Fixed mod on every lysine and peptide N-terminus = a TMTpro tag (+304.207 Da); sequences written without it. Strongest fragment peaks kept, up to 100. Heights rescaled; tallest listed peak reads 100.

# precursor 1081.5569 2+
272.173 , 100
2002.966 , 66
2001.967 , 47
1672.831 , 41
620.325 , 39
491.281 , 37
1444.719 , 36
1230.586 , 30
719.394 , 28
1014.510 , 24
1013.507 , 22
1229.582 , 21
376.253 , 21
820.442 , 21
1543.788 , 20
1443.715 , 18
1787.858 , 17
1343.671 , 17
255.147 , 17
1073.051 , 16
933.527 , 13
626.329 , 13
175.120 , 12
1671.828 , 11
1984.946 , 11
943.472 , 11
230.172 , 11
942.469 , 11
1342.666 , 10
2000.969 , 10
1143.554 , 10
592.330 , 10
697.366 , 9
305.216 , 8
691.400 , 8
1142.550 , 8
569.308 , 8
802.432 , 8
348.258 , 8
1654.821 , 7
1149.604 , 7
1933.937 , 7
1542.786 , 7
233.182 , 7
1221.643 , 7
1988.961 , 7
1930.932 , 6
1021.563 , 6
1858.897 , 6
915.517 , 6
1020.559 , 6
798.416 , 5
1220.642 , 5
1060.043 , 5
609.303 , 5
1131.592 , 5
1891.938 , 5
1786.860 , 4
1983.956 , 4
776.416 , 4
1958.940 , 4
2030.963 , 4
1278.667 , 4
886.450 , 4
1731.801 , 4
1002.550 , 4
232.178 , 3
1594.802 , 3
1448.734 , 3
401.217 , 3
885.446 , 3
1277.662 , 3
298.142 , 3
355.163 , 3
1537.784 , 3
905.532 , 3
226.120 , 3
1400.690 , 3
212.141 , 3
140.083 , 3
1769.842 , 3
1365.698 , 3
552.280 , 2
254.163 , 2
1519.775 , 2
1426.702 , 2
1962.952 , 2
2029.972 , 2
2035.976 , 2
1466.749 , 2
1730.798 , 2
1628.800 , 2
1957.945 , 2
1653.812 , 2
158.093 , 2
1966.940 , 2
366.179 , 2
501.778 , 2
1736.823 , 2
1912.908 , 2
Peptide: ADEVTLSEAGSTAGPAEPR
Conf.: confident, 99%
Monoisotopic mass: 2161.0823 Da
Error: +7.8 ppm
Measured neutral mass: 2161.099 Da
Stretches of unproven order: P15-A16
Ion assignments: 272.17 is y2, 1672.83 is b15-H2O, 620.33 is b3, 491.28 is b2, 1230.59 is y13 M+1, 719.39 is b4, 1014.51 is y11 M+1, 1013.51 is y11, 1229.58 is y13, 376.25 is b1, 820.44 is b5, 1443.72 is y15, 1343.67 is y14 M+1, 255.15 is y2-NH3, 1073.05 is prec-NH3 2+, 933.53 is b6, 626.33 is y6, 175.12 is y1, 1671.83 is y17, 943.47 is y10 M+1, 942.47 is y10, 1342.67 is y14, 1143.55 is y12 M+1, 592.33 is a3, 697.37 is y7, 305.22 is whole tag, 691.40 is a4, 1142.55 is y12, 569.31 is y5, 802.43 is b5-H2O, 348.26 is a1, 1149.60 is b8, 1542.79 is y16, 1221.64 is b9 M+1, 1021.56 is b7 M+1, 915.52 is b6-H2O, 1020.56 is b7, 798.42 is y8, 1220.64 is b9, 609.30 is y6-NH3, 1131.59 is b8-H2O, 1786.86 is y18, 1278.67 is b10 M+1, 1002.55 is b7-H2O, 401.22 is y3, 885.45 is y9, 1277.66 is b10, 298.14 is int(PAE), 355.16 is int(GPAE), 905.53 is a6, 226.12 is int(AGP), 1769.84 is y18-NH3, 552.28 is y5-NH3, 254.16 is y2-H2O, 1426.70 is y15-NH3, 1653.81 is y17-H2O, 158.09 is y1-NH3

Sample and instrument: The biological source of the sample is Mus musculus. The sample: run type: fraction series; material: hippocampus; fraction: 15. Proteins were subjected to digestion with trypsin. Fragmentation: HCD; instrument: Orbitrap Exploris 480.